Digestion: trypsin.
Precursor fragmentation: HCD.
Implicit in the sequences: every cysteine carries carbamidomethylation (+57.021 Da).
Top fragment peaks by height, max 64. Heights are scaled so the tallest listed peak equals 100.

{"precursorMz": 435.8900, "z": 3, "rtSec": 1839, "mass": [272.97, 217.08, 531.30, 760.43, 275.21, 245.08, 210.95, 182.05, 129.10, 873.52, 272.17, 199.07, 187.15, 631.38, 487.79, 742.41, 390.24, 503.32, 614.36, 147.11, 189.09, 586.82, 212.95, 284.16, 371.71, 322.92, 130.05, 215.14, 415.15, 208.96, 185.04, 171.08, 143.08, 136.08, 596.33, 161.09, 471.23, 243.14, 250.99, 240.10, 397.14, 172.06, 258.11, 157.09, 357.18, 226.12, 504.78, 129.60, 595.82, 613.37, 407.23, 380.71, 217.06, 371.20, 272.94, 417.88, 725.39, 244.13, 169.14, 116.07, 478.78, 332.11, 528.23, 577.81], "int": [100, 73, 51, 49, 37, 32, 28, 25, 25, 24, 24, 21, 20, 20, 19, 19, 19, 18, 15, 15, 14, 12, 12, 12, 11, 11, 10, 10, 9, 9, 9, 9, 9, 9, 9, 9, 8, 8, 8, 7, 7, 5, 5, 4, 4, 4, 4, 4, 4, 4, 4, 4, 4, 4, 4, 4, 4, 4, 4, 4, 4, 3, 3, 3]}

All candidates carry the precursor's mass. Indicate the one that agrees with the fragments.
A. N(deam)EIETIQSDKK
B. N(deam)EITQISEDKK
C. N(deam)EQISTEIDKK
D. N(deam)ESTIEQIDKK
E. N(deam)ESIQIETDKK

Chosen: D (N(deam)ESTIEQIDKK). Matching b and y ions: 6 for A, 6 for B, 7 for C, 13 for D and 8 for E.

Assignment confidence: strong, 90%
Assigned peaks:
mz,ion
147.11,y1
275.21,y2
390.24,y3
503.32,y4
631.38,y5
760.43,y6
380.71,y6++
873.52,y7
487.79,y8++
531.30,y9++
595.82,y10++
245.08,b2
332.11,b3
129.10,y1-H2O
129.60,y2-NH3++
613.37,y5-H2O
614.36,y5-NH3
742.41,y6-H2O
371.71,y6-H2O++
478.78,y8-H2O++
586.82,y10-H2O++
415.15,b4-H2O
528.23,b5-H2O
217.08,a2
161.09,internal-ST-CO
171.08,internal-ST-H2O
187.15,internal-TI-CO
189.09,internal-ST
215.14,internal-TI
240.10,internal-EQ-H2O
243.14,internal-IE
244.13,internal-DK
258.11,internal-EQ
357.18,internal-QID
371.20,internal-IEQ